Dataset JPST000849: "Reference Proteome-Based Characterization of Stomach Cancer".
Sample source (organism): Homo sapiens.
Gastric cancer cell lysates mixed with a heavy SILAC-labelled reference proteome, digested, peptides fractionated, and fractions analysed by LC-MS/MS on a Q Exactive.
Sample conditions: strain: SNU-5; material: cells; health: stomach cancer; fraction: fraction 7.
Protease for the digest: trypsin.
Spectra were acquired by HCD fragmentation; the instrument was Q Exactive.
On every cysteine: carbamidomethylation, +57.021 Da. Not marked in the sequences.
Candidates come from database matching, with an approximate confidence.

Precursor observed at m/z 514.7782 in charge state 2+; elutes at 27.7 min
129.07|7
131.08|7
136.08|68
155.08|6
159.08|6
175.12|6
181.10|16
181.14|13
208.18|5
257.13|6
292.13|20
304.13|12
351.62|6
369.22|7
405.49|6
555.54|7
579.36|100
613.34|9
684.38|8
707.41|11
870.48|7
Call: GTYQPLSTR(+6)
Confidence in the match: 0.99
Modifications: a heavy SILAC label on R9; Chemical formula: C38[13C]6H71N13O15; Calculated mass: 1027.5394 Da; Mass error: +2.4 ppm; Bond coverage: 5 of 8; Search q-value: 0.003; Protein match: WD repeat-containing protein 46 (WDR46, O15213); Organism: Homo sapiens
Fragment assignments:
ion	m/z
y5	579.36
Imm-Y	136.08
internal YQ	292.13
y1	181.14
b3-H2O	304.13
y6	707.41
a2	131.08
y7	870.48
y3	369.22
b2	159.08